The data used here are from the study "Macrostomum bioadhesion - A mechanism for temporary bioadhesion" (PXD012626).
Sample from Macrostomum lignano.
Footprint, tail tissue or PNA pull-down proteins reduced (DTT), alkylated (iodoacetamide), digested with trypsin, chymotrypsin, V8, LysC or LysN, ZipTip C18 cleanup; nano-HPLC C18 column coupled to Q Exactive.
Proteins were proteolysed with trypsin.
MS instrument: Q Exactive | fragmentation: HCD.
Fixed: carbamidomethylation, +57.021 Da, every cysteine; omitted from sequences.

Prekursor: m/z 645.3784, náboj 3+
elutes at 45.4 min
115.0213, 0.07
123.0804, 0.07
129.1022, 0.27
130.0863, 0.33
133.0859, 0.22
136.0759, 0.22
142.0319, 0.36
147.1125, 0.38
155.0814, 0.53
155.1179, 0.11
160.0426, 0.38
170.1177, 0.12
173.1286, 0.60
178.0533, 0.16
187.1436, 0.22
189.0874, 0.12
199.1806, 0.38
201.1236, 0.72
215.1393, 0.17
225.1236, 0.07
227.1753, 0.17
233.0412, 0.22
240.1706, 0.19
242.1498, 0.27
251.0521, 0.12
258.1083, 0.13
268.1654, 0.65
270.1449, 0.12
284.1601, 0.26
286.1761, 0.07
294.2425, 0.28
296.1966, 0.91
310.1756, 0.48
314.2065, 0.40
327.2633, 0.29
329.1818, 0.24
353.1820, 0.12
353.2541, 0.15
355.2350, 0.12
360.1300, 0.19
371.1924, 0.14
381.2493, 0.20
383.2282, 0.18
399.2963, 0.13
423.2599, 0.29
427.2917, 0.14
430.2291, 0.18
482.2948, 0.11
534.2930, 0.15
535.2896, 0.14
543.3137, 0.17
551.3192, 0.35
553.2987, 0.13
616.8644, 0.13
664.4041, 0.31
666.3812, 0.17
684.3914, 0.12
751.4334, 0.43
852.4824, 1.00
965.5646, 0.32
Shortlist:
  LSIISSTPGLITSIQLYK: 0.99
PTMs: none
Molecular formula: C89H152N20O27
Precursor error: -0.1 ppm
Explained intensity: 71%
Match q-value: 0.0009
Observed mass: 1933.113 Da
Order not fixed by the main ion series: L1-S2, S5-T7, P8-L10
Identified fragments: y7 852.4824; b3-H2O 296.1966; b2 201.1236; PGL internal 268.1654; a2 173.1286; PG internal 155.0814; y2 310.1756; y6 751.4334; b3 314.2065; y1 147.1125; II-CO internal 199.1806; y4 551.3192; y1-NH3 130.0863; y8 965.5646; y5 664.4041; y3 423.2599; y1-H2O 129.1022; IQ internal 242.1498; SIQ internal 329.1818; Imm-Y 136.0759; IT-CO internal 187.1436; PGLI internal 381.2493; TSIQ internal 430.2291; II internal 227.1753; IT internal 215.1393; y4-NH3 534.2930; b4 427.2917; a4 399.2963; y11++ 616.8644; b7-H2O 684.3914; ST internal 189.0874; IQL internal 355.2350; PGLIT internal 482.2948